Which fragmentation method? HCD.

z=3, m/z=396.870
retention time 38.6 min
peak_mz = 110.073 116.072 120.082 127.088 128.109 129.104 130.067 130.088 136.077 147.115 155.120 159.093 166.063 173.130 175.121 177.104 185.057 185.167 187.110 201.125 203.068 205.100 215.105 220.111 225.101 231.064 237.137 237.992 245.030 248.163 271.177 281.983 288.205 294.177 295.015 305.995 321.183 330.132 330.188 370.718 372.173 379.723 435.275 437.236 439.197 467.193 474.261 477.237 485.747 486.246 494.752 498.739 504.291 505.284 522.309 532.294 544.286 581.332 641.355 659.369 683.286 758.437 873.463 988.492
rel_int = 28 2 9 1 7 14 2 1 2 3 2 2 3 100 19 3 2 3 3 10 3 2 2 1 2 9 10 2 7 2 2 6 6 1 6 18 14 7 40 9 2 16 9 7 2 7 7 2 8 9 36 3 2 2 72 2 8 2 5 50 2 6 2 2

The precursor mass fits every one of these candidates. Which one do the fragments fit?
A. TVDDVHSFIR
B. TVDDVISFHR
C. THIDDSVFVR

Answer: A, TVDDVHSFIR. The b and y ions that match come to 14 for A, 11 for B and 2 for C.

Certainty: 90%
Peak annotations: 173.130 a2, 522.309 y4, 659.369 y5, 330.188 y5²⁺, 494.752 y8²⁺, 110.073 Imm-H, 175.121 y1, 379.723 y6²⁺, 321.183 y5-H2O²⁺, 237.137 internal VH, 201.125 b2, 120.082 Imm-F, 486.246 y8-H2O²⁺+i, 370.718 y6-H2O²⁺, 231.064 internal DD, 435.275 y3, 544.286 y9²⁺, 485.747 y8-H2O²⁺, 437.236 y7²⁺, 467.193 internal DDVH, 330.132 internal VDD, 758.437 y6, 288.205 y2, 641.355 y5-H2O, 203.068 internal DD-CO, 187.110 internal VD-CO, 873.463 y7, 225.101 internal HS, 215.105 internal VD, 988.492 y8, 439.197 internal DVHS, 505.284 y4-NH3, 271.177 y2-NH3, 372.173 internal HSF